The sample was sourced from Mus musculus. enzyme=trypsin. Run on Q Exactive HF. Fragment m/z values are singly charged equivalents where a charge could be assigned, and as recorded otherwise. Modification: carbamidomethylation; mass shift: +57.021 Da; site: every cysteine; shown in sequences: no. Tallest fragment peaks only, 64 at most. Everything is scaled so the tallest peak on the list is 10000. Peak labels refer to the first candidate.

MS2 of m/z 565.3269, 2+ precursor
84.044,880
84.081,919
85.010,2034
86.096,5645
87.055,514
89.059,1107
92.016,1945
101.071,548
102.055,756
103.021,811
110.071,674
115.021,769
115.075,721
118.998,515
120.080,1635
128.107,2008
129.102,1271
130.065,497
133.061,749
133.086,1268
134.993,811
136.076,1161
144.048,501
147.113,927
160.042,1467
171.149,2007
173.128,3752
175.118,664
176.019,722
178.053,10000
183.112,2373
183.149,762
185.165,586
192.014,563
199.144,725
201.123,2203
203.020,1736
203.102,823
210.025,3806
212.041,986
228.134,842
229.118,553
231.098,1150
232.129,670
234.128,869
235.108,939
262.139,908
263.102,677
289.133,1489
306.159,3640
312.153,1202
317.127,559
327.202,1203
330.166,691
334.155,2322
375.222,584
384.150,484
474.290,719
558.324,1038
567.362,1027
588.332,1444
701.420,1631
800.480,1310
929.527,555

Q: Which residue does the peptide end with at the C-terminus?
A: Residue: lysine (K).

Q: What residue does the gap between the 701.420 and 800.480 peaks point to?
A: The separation is 99.060, consistent with valine (V) at residue mass 99.068.

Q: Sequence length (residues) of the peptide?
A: It has 10 residues.

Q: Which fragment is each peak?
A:
ion	m/z
y1 +K	147.113
y2 +D	262.139
y3 +L	375.222
y4 +V	474.290
y5 +N	588.332
y6 +I	701.420
y7 +V	800.480
y8 +E	929.527
b2 +VT	201.123
b3 +E	330.166
y1-H2O	129.102
b2-H2O	183.112
b3-H2O	312.153
a2	173.128
internal-VIN	327.202
imm(E-H2O)	84.044
imm(K-NH3)	84.081
imm(L/I)	86.096
imm(N)	87.055
imm(E)	102.055

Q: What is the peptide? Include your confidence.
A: VTEVINVLDK
P(correct): 0.99
Other contenders: none

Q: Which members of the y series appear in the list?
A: y1, y2, y3, y4, y5, y6, y7 and y8.

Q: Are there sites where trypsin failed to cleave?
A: Count: 0.